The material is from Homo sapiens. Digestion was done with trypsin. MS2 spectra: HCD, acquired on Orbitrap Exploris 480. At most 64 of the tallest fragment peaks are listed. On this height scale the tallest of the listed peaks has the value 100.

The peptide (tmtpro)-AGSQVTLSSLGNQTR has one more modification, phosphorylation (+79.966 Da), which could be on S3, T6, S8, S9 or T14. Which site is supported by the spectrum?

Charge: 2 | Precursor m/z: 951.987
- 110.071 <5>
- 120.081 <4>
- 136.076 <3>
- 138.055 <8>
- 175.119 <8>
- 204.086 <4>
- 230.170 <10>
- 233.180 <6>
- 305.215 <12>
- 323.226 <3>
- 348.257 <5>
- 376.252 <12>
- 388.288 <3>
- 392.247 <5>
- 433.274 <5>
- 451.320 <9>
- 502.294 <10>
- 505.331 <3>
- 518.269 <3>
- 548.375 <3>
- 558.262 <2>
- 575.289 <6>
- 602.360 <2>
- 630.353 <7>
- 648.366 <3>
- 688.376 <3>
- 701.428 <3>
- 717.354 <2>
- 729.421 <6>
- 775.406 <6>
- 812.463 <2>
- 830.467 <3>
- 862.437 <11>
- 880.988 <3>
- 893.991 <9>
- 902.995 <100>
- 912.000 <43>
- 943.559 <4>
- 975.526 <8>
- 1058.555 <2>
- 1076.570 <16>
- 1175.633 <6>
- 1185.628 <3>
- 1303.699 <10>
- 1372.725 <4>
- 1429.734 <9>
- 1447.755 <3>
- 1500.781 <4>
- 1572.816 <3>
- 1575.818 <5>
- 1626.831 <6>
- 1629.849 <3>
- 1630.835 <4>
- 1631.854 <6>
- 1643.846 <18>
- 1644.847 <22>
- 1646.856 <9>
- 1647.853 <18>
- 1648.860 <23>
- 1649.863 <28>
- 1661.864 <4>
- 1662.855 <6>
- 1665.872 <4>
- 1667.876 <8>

Answer: S3 ((tmtpro)-AGS(ph)QVTLSSLGNQTR). When tested against y(10) at 1076.570, y(11) at 1175.633 and y(12) at 1303.699, the placement at S3 holds and the placement at T6 does not. What is seen for y(8) at 862.437, y(10) at 1076.570 and y(12) at 1303.699 fits S3 and does not fit S8. The evidence from y(8) at 862.437, y(10) at 1076.570 and y(12) at 1303.699 fits S3 and not S9.

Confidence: 99%
Assigned peaks: 175.12: y(1), 305.22: cleaved tag, 348.26: a(1), 376.25: b(1), 433.27: b(2), 502.29: b(3)-H3PO4, 518.27: y(4), 558.26: y(5)-NH3, 575.29: y(5), 630.35: b(4)-H3PO4, 688.38: y(6), 729.42: b(5)-H3PO4, 775.41: y(7), 830.47: b(6)-H3PO4, 862.44: y(8), 903.00: precursor-H3PO4++, 943.56: b(7)-H3PO4, 975.53: y(9), 1058.56: y(10)-H2O, 1076.57: y(10), 1175.63: y(11), 1303.70: y(12), 1372.73: y(13)-H3PO4, 1429.73: y(14)-H3PO4